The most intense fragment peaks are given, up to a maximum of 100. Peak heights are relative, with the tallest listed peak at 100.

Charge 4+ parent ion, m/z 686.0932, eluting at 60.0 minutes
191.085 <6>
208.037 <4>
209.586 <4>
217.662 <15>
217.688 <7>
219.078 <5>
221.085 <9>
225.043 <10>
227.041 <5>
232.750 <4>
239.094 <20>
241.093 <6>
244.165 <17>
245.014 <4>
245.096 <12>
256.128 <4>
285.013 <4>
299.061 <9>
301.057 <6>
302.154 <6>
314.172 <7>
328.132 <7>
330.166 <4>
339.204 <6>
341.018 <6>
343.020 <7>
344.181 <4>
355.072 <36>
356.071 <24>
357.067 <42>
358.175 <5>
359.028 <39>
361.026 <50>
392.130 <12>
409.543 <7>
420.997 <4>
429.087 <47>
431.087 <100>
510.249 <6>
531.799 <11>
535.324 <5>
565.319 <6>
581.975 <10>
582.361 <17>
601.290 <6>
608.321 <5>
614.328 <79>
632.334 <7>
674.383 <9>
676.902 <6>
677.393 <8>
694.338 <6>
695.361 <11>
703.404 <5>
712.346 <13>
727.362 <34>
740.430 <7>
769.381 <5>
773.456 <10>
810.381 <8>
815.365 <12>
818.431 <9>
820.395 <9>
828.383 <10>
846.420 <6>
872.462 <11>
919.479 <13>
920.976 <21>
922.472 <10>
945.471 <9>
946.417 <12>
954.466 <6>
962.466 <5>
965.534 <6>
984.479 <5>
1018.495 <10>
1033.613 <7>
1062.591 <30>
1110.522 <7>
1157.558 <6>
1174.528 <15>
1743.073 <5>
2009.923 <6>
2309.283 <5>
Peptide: AAASAQTSSAVETLPM(+15.99)M(+15.99)PPQSAPIQPK (90%)
Mods: oxidation on M16 and oxidation on M17
Molecular formula: C116H193N31O41S2
Bonds covered: 8 of 26
Protein: Treacle protein (Tcof1, O08784)
Species: Mus musculus
Residues whose order the peaks leave open: A1-T7, S8-V11, E12-L14, P15-M17, P19-Q20, S21-A22, P23-Q25, P26-K27
Annotated peaks: 727.36 y13^2, 1062.59 y10, 582.36 y5, 244.17 y2, 531.80 y10^2, 695.36 y13-64^2, 828.38 b10-18, 945.47 b11, 740.43 y7, 965.53 y9, 601.29 b7

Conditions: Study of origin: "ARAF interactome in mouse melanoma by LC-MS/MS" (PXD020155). The sample was sourced from Mus musculus. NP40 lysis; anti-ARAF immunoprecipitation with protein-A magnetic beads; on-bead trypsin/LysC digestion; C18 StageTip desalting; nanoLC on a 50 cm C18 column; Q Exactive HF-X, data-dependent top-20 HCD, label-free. Sample conditions: strain: NRAS-mutated mouse melanoma cells; material: cultured melanoma cells; medium: HAM F-12 with 10% fetal bovine serum; extract: anti-ARAF immunoprecipitation, on-bead tryptic digest. Digestion of the proteins employed trypsin. These are HCD spectra acquired on Q Exactive HF-X.